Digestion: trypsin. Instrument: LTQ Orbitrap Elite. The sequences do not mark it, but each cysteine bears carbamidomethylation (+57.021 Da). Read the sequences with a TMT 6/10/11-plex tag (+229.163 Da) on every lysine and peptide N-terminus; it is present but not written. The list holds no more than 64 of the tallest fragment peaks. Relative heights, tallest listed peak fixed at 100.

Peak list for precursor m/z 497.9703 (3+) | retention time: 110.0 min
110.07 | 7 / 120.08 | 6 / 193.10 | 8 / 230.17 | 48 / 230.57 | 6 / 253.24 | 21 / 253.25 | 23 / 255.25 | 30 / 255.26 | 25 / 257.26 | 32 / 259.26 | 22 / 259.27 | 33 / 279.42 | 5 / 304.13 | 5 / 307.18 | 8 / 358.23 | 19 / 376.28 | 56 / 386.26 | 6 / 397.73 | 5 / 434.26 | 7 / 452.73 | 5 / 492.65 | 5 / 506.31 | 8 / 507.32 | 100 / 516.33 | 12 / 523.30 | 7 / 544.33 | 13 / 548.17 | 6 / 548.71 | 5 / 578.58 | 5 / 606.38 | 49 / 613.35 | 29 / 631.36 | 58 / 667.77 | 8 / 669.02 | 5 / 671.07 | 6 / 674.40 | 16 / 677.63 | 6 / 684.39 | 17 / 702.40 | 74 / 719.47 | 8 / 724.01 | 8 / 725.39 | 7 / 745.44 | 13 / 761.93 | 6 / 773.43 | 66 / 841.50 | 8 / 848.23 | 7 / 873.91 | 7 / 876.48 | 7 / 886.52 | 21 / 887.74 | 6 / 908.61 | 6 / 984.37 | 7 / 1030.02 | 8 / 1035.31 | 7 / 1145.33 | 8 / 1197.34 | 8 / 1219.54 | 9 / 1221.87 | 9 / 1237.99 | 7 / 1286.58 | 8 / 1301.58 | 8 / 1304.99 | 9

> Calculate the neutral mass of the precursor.
It comes to 1490.889 Da, via (m/z − 1.00728) × 3.

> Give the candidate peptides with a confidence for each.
{"QSVSAALVMK": "secure, 99%"}

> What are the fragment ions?
230.17 is tag ion, 358.23 is b1, 376.28 is y1, 507.32 is y2, 516.33 is a3, 544.33 is b3, 606.38 is y3, 613.35 is b4-H2O, 631.36 is b4, 674.40 is a5, 684.39 is b5-H2O, 702.40 is b5, 719.47 is y4, 745.44 is a6, 773.43 is b6, 886.52 is b7

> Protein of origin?
Vitellinogen open beta-sheet domain-containing protein (MGAL_10B011716, A0A8B6HL13), residues 670 to 679; number of other genes with the same peptide: 1.